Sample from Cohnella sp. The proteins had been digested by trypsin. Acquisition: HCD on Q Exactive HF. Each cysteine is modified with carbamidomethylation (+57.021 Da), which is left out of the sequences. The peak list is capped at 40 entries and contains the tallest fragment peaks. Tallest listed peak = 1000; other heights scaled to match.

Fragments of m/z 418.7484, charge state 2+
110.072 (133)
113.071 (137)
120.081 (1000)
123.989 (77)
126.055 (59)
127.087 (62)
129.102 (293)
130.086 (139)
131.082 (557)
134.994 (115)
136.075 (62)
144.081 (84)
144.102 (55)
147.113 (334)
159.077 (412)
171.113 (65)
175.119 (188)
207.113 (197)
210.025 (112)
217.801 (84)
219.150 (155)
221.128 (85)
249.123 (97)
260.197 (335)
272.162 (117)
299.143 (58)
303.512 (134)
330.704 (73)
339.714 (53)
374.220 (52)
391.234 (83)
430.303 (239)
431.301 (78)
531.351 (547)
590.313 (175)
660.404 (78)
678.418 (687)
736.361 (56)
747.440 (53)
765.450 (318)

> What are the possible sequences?
ASFTGILK (prob. 0.99)

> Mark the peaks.
147.113 -> y1, 260.197 -> y2, 430.303 -> y4, 531.351 -> y5, 678.418 -> y6, 339.714 -> y6 2+, 765.450 -> y7, 159.077 -> b2, 129.102 -> y1-H2O, 130.086 -> y1-NH3, 660.404 -> y6-H2O, 330.704 -> y6-H2O 2+, 747.440 -> y7-H2O, 374.220 -> y7-H2O 2+, 131.082 -> a2, 171.113 -> internal GI, 221.128 -> internal FT-CO, 249.123 -> internal FT, 272.162 -> internal TGI, 120.081 -> immonium F

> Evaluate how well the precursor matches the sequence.
The calculated value is m/z 418.7475, and the resulting error is +2.3 ppm.

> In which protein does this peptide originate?
NADPH-dependent FMN reductase (ssuE, A0ABT6TD39, Cohnella hashimotonis), residues 80 to 87.

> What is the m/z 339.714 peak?
The peak at m/z 339.714 comes from y6 2+, that is, the last 6 residues (FTGILK), charge 2+.

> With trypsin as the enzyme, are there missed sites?
None present.